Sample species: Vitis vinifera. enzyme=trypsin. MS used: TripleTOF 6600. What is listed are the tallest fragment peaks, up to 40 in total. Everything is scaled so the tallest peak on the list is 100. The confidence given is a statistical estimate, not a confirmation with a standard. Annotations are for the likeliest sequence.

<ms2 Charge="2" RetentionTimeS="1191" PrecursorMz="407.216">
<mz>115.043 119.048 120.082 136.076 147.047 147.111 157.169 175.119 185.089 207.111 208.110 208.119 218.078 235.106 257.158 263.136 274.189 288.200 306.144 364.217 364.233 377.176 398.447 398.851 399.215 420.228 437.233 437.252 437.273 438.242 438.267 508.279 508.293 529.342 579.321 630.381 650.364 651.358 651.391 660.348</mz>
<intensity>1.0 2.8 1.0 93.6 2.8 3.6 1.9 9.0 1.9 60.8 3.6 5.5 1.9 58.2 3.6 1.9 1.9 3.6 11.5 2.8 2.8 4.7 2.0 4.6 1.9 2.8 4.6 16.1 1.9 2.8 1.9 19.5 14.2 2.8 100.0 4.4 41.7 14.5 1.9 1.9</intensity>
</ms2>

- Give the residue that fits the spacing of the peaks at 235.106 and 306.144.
  Subtraction gives 71.038, which matches the residue mass of alanine (A) (71.037).

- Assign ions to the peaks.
  175.119: y1
274.189: y2
437.252: y3
508.293: y4
579.321: y5
650.364: y6
235.106: b2
306.144: b3
377.176: b4
257.158: y2-NH3
420.228: y3-NH3
207.111: a2
263.136: YV internal
136.076: immonium Y
208.110: a2 13C
651.358: y6 13C

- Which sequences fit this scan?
  YAAAYVR (high)

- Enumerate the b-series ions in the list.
  b2, b3 and b4.